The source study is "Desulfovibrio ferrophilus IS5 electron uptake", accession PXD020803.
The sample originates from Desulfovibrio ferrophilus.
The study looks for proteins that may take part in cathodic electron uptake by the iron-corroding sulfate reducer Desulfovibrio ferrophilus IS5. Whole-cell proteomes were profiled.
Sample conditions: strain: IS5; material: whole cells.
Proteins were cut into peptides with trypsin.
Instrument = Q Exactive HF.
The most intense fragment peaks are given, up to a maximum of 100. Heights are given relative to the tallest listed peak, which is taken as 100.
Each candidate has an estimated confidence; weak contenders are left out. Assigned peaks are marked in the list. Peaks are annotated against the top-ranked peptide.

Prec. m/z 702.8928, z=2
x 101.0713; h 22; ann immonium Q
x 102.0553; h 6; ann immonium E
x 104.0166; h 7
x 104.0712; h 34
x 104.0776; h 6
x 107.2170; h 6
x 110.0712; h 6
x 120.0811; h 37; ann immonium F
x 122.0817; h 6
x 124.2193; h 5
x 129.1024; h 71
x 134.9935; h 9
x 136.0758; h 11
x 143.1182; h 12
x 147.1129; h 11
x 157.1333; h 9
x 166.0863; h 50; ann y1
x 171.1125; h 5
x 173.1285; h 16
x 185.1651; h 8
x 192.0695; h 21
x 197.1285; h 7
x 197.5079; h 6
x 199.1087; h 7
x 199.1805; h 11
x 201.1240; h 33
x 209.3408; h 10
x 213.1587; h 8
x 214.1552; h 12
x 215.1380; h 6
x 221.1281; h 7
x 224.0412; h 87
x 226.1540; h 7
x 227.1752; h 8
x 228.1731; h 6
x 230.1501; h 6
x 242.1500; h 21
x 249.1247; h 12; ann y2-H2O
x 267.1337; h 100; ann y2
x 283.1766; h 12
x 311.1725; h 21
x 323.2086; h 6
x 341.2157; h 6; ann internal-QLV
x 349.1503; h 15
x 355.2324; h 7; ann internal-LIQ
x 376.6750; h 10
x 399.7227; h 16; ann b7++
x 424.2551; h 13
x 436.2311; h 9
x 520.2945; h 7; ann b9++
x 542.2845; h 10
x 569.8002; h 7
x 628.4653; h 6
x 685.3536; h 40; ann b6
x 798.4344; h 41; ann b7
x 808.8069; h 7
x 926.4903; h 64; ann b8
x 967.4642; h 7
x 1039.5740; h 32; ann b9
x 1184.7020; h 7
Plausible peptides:
1. KQDAELIQLVTF (0.99)
Mods: none; Elemental formula: C64H105N15O20; Precursor error: +3.6 ppm; Intensity explained: 42%; Bonds covered: 6 of 11; Source protein: Chemotaxis protein CheW (cheW, A0A2Z6AWN6); Termini: one end was not made by the enzyme; Order not shown by the fragments: K1-L6